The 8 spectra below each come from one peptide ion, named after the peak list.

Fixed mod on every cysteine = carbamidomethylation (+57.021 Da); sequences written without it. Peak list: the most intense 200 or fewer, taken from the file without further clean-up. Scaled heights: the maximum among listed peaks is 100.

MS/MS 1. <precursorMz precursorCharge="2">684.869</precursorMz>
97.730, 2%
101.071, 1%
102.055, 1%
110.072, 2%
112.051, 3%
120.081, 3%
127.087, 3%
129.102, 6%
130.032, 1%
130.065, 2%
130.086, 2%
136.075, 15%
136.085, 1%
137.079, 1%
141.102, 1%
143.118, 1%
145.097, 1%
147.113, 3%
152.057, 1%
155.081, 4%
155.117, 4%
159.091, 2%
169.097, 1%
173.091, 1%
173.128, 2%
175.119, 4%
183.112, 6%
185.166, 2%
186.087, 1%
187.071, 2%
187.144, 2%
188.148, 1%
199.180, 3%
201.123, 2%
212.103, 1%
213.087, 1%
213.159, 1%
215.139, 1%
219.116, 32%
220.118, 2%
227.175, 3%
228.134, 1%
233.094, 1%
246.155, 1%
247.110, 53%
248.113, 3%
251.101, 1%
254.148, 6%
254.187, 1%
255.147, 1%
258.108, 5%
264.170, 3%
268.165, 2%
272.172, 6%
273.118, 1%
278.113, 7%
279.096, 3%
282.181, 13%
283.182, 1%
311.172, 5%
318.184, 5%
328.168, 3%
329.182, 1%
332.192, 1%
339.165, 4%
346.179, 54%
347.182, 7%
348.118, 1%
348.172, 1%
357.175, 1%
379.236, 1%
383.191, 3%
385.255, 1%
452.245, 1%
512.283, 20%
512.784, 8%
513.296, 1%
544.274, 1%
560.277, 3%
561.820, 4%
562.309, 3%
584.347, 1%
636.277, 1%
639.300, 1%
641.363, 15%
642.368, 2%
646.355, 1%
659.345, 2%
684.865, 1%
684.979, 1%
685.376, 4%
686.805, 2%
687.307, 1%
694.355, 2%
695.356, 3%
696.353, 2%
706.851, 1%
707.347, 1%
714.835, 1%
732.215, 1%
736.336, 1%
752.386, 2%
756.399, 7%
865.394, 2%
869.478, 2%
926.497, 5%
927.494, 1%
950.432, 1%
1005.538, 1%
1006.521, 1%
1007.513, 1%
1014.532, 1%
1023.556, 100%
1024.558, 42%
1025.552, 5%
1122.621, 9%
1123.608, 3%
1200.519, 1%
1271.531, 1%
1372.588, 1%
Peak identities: [(175.119, "y1 +R"), (272.172, "y2 +P"), (385.255, "y3 +I"), (584.347, "y5 +AQ"), (641.363, "y6 +G"), (756.399, "y7 +D"), (869.478, "y8 +L"), (926.497, "y9 +G"), (1023.556, "y10 +P"), (512.283, "y10^2+"), (1122.621, "y11 +V"), (561.820, "y11^2+"), (247.110, "b2 +M[Oxidation]V"), (346.179, "b3 +V"), (255.147, "y2-17"), (1005.538, "y10-18"), (1006.521, "y10-17"), (183.112, "b2-64"), (282.181, "b3-64"), (328.168, "b3-18"), (379.236, "b4-64"), (219.116, "a2"), (318.184, "a3"), (684.865, "p^2+"), (127.087, "int. PG-28"), (155.081, "int. PG"), (254.148, "int. VPG"), (268.165, "int. PGL"), (357.175, "int. LDGA"), (383.191, "int. PGLD"), (101.071, "imm Q"), (220.118, "a2 13C"), (248.113, "b2 13C"), (283.182, "b3-64 13C"), (347.182, "b3 13C"), (512.784, "y10^2+ 13C"), (642.368, "y6 13C"), (927.494, "y9 13C"), (1024.558, "y10 13C")]
Putative peptide: M[Oxidation]VVPGLDGAQIPR
Probability correct: 0.99

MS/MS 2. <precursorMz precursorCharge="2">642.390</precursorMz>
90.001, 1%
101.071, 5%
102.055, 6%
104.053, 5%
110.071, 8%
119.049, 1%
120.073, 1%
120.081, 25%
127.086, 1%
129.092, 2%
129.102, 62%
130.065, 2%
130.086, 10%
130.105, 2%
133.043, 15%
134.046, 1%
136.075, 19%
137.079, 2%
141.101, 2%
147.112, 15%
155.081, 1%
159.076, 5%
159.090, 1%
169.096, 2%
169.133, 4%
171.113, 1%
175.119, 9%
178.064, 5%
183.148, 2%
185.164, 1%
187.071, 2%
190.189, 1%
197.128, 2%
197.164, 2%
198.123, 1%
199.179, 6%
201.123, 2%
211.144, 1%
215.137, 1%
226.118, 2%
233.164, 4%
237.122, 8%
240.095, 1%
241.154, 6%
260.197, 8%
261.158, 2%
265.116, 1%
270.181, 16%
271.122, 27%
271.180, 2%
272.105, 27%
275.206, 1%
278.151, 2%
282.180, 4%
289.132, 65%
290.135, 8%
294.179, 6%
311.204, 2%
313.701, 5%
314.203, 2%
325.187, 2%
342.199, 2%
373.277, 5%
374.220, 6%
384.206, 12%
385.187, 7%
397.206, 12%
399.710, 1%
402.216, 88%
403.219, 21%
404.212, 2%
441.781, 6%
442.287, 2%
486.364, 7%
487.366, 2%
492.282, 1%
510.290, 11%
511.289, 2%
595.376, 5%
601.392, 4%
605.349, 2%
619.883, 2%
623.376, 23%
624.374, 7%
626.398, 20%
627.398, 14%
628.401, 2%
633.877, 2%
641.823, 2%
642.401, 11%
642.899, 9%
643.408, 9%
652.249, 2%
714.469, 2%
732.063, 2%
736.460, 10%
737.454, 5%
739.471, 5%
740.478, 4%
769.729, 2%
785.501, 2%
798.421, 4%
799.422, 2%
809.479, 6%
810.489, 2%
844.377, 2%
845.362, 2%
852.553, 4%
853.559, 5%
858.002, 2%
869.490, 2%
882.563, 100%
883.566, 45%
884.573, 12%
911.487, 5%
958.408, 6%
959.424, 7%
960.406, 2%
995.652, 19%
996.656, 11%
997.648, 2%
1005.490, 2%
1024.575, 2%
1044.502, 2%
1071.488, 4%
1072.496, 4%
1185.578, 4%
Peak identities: [(147.112, "y1 +K"), (260.197, "y2 +I"), (373.277, "y3 +L"), (486.364, "y4 +L"), (601.392, "y5 +D"), (714.469, "y6 +L"), (785.501, "y7 +A"), (882.563, "y8 +P"), (441.781, "y8^2+"), (995.652, "y9 +I"), (289.132, "b2 +CK"), (402.216, "b3 +I"), (342.199, "b6^2+ +PAL"), (798.421, "b7 +D"), (399.710, "b7^2+"), (911.487, "b8 +L"), (1024.575, "b9 +L"), (129.102, "y1-18"), (130.086, "y1-17"), (271.122, "b2-18"), (272.105, "b2-17"), (384.206, "b3-18"), (385.187, "b3-17"), (133.043, "a1"), (374.220, "a3"), (633.877, "p-17^2+"), (141.101, "int. PA-28"), (169.096, "int. PA"), (183.148, "int. IP-28"), (211.144, "int. IP"), (282.180, "int. IPA"), (397.206, "int. PALD"), (510.290, "int. PALDL"), (623.376, "int. PALDLL"), (130.105, "y1-18 13C"), (134.046, "a1 13C"), (290.135, "b2 13C"), (403.219, "b3 13C"), (442.287, "y8^2+ 13C"), (487.366, "y4 13C"), (511.289, "int. PALDL 13C"), (624.374, "int. PALDLL 13C"), (799.422, "b7 13C"), (883.566, "y8 13C"), (884.573, "y8 13C2"), (996.656, "y9 13C")]
Putative peptide: CKIPALDLLIK
Probability correct: 0.99

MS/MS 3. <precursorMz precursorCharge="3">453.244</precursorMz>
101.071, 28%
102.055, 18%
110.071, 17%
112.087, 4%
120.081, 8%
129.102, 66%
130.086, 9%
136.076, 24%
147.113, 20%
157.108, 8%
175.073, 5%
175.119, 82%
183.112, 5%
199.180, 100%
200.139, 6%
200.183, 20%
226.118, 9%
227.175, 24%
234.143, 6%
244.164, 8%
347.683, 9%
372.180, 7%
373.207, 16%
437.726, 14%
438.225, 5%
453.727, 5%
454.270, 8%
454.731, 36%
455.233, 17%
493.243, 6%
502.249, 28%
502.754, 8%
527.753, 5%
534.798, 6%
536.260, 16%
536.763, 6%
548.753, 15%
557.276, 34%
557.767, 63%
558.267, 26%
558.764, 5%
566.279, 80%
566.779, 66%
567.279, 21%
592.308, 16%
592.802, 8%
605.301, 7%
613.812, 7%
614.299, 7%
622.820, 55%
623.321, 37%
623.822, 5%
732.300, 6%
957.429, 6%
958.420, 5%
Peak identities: [(175.119, "y1 +R"), (244.164, "y3^2+ +RR"), (373.207, "y5^2+ +EE"), (437.726, "y6^2+ +E"), (502.249, "y7^2+ +E"), (566.279, "y8^2+ +Q"), (622.820, "y9^2+ +L"), (227.175, "b2 +LL"), (592.308, "b9^2+"), (157.108, "y1-18"), (493.243, "y7-18^2+"), (557.276, "y8-18^2+"), (557.767, "y8-17^2+"), (613.812, "y9-18^2+"), (199.180, "a2"), (101.071, "imm Q"), (102.055, "imm E"), (112.087, "imm R-17"), (200.183, "a2 13C"), (438.225, "y6^2+ 13C"), (502.754, "y7^2+ 13C"), (558.267, "y8-17^2+ 13C"), (558.764, "y8-17^2+ 13C2"), (566.779, "y8^2+ 13C"), (567.279, "y8^2+ 13C2"), (623.321, "y9^2+ 13C"), (623.822, "y9^2+ 13C2")]
Putative peptide: LLQEEEERRR
Probability correct: 0.99

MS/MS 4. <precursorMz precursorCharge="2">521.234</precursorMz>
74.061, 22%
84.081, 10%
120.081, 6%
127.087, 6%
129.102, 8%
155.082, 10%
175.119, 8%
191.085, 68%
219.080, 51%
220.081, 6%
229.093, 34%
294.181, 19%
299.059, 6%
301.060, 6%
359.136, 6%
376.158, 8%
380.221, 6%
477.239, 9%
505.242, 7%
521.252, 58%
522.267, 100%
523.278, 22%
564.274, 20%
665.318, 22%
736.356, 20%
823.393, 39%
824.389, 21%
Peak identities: [(175.119, "y1 +R"), (477.239, "y4 +SSQ"), (564.274, "y5 +S"), (665.318, "y6 +T"), (736.356, "y7 +A"), (823.393, "y8 +S"), (219.080, "b2 +M[Oxidation]A"), (155.082, "b2-64"), (359.136, "b4-18"), (191.085, "a2"), (74.061, "imm T"), (220.081, "b2 13C"), (824.389, "y8 13C")]
Putative peptide: M[Oxidation]ASATSSSQR
Probability correct: 0.99

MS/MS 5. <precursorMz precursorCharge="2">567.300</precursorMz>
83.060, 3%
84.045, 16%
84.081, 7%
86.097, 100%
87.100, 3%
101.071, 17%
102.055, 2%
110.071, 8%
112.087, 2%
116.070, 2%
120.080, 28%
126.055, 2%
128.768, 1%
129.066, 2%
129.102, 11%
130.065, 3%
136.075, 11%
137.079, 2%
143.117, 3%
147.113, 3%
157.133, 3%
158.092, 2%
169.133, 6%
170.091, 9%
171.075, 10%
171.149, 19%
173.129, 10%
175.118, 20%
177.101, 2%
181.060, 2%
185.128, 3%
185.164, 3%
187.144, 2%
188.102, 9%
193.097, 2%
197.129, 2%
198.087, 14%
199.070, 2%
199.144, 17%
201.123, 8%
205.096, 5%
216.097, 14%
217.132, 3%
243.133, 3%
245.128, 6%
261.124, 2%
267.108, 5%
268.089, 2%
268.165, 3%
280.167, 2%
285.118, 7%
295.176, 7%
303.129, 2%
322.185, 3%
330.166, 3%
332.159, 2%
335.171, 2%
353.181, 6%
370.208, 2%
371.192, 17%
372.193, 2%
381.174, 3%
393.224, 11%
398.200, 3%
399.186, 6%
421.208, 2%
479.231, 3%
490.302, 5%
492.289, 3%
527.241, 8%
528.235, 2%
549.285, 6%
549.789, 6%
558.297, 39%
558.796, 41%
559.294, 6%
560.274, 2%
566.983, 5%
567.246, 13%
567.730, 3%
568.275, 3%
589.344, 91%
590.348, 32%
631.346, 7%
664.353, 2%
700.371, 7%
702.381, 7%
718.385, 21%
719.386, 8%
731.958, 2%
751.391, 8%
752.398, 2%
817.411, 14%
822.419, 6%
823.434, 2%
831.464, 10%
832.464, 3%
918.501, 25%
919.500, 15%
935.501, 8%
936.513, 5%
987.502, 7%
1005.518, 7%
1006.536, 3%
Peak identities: [(175.118, "y1 +R"), (322.185, "y2 +F"), (393.224, "y3 +A"), (492.289, "y4 +V"), (589.344, "y5 +P"), (295.176, "y5^2+"), (718.385, "y6 +E"), (831.464, "y7 +L"), (918.501, "y8 +S"), (216.097, "b2 +QS"), (303.129, "b3 +S"), (158.092, "y1-17"), (700.371, "y6-18"), (198.087, "b2-18"), (199.070, "b2-17"), (285.118, "b3-18"), (398.200, "b4-18"), (399.186, "b4-17"), (527.241, "b5-18"), (101.071, "a1"), (188.102, "a2"), (558.297, "p-18^2+"), (169.133, "int. PV-28"), (173.129, "int. SL-28"), (197.129, "int. PV"), (201.123, "int. SL"), (243.133, "int. LE"), (268.165, "int. PVA"), (330.166, "int. SLE"), (84.045, "imm E-18"), (86.097, "imm L/I"), (102.055, "imm E"), (112.087, "imm R-17"), (120.080, "imm F"), (87.100, "imm L/I 13C"), (558.796, "p-18^2+ 13C"), (559.294, "p-18^2+ 13C2"), (590.348, "y5 13C"), (719.386, "y6 13C"), (832.464, "y7 13C"), (919.500, "y8 13C")]
Putative peptide: QSSLEPVAFR
Probability correct: 0.99

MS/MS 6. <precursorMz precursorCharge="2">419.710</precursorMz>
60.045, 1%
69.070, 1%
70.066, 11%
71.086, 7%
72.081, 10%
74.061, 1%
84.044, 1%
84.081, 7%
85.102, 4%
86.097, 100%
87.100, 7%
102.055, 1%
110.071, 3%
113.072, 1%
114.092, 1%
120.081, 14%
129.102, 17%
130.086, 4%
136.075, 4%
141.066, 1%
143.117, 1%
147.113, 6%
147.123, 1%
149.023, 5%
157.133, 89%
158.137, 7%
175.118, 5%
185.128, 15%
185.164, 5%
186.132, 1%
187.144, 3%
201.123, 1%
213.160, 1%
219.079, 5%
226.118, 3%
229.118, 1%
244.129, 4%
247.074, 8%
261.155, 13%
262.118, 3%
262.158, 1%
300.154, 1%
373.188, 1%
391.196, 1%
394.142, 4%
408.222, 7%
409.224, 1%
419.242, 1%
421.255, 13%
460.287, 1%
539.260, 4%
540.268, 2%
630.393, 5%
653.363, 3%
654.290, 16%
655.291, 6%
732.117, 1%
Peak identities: [(147.113, "y1 +K"), (261.155, "y2 +N"), (408.222, "y3 +F"), (539.260, "y4 +M"), (654.290, "y5 +D"), (185.128, "b2 +AI"), (300.154, "b3 +D"), (129.102, "y1-18"), (130.086, "y1-17"), (244.129, "y2-17"), (391.196, "y3-17"), (157.133, "a2"), (201.123, "int. ID-28"), (219.079, "int. DM-28"), (229.118, "int. ID"), (247.074, "int. DM"), (262.118, "int. FN"), (394.142, "int. DMF"), (84.081, "imm K-17"), (86.097, "imm L/I"), (120.081, "imm F"), (87.100, "imm L/I 13C"), (158.137, "a2 13C"), (186.132, "b2 13C"), (262.158, "y2 13C"), (409.224, "y3 13C"), (540.268, "y4 13C"), (655.291, "y5 13C")]
Putative peptide: AIDMFNK
Probability correct: 0.99

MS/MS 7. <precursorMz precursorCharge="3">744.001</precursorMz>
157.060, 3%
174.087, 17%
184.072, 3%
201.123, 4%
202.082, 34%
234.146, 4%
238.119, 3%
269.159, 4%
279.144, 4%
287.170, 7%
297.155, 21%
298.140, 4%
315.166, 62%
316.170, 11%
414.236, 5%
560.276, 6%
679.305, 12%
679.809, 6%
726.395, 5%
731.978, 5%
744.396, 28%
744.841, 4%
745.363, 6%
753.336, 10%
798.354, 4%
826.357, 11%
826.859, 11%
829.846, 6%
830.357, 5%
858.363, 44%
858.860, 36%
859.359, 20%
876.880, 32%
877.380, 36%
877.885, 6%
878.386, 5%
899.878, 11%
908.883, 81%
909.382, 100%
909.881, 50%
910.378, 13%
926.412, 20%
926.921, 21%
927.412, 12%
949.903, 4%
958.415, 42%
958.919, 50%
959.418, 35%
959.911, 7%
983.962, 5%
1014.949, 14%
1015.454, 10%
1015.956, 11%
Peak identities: [(234.146, "y2 +SK"), (753.336, "y8"), (679.305, "y13^2+"), (829.846, "y16^2+ +GED"), (858.363, "y17^2+ +G"), (908.883, "y18^2+ +T"), (958.415, "y19^2+ +V"), (1014.949, "y20^2+ +L"), (202.082, "b2 +NS"), (315.166, "b3 +L"), (414.236, "b4 +V"), (826.357, "y17-64^2+"), (876.880, "y18-64^2+"), (899.878, "y18-18^2+"), (926.412, "y19-64^2+"), (949.903, "y19-17^2+"), (184.072, "b2-18"), (297.155, "b3-18"), (298.140, "b3-17"), (174.087, "a2"), (287.170, "a3"), (201.123, "int. SL"), (316.170, "b3 13C"), (679.809, "y13^2+ 13C"), (826.859, "y17-64^2+ 13C"), (858.860, "y17^2+ 13C"), (859.359, "y17^2+ 13C2"), (877.380, "y18-64^2+ 13C"), (877.885, "y18-64^2+ 13C2"), (878.386, "y18-64^2+ 13C3"), (909.382, "y18^2+ 13C"), (909.881, "y18^2+ 13C2"), (910.378, "y18^2+ 13C3"), (926.921, "y19-64^2+ 13C"), (958.919, "y19^2+ 13C"), (959.418, "y19^2+ 13C2"), (959.911, "y19^2+ 13C3"), (1015.454, "y20^2+ 13C"), (1015.956, "y20^2+ 13C2")]
Putative peptide: NSLVTGGEDDRM[Oxidation]SVNSGSSSSK
Probability correct: 0.90

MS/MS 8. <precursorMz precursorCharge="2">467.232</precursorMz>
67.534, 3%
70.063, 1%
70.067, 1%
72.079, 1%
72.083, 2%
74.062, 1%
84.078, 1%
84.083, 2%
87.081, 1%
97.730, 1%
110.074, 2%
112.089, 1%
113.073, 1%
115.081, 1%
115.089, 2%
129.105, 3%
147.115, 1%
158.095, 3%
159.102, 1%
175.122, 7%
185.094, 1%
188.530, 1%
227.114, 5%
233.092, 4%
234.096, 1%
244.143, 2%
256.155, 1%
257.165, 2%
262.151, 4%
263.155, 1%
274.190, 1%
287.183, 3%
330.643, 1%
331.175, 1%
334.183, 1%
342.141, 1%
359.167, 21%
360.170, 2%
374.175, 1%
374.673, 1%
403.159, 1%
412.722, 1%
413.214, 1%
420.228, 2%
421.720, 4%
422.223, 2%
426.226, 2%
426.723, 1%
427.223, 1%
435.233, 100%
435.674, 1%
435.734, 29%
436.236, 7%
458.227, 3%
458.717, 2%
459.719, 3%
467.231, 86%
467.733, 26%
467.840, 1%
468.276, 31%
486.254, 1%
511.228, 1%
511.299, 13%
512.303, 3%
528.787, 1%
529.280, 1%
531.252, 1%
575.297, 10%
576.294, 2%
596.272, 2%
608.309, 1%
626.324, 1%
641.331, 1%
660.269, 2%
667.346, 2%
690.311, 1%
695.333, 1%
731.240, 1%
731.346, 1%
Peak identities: [(175.122, "y1 +R"), (274.190, "y2 +V"), (575.297, "y5 +PGM[Oxidation]"), (690.311, "y6 +D"), (244.143, "b2 +SR"), (359.167, "b3 +D"), (660.269, "b6 +PGM[Oxidation]"), (330.643, "b6^2+"), (158.095, "y1-17"), (257.165, "y2-17"), (511.299, "y5-64"), (626.324, "y6-64"), (227.114, "b2-17"), (342.141, "b3-17"), (331.175, "a3"), (435.233, "p-64^2+"), (458.227, "p-18^2+"), (458.717, "p-17^2+"), (467.231, "p^2+"), (70.067, "imm P"), (72.079, "imm V"), (360.170, "b3 13C"), (435.734, "p-64^2+ 13C"), (436.236, "p-64^2+ 13C2"), (467.733, "p^2+ 13C"), (512.303, "y5-64 13C")]
Putative peptide: SRDPGM[Oxidation]VR
Probability correct: 0.98

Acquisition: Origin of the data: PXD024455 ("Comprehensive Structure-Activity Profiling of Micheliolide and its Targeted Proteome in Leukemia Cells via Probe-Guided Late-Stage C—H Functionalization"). The biological source of the sample is Homo sapiens. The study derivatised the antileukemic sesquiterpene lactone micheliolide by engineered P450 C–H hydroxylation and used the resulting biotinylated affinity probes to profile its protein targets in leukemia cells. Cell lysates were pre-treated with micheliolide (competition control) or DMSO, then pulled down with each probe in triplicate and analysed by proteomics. Sample details: strain: M9-ENL1; material: cell lysate; extract: neutravidin pull-down with biotinylated micheliolide probe. Proteins were subjected to digestion with trypsin. MS/MS on Q Exactive Plus, fragmentation by HCD.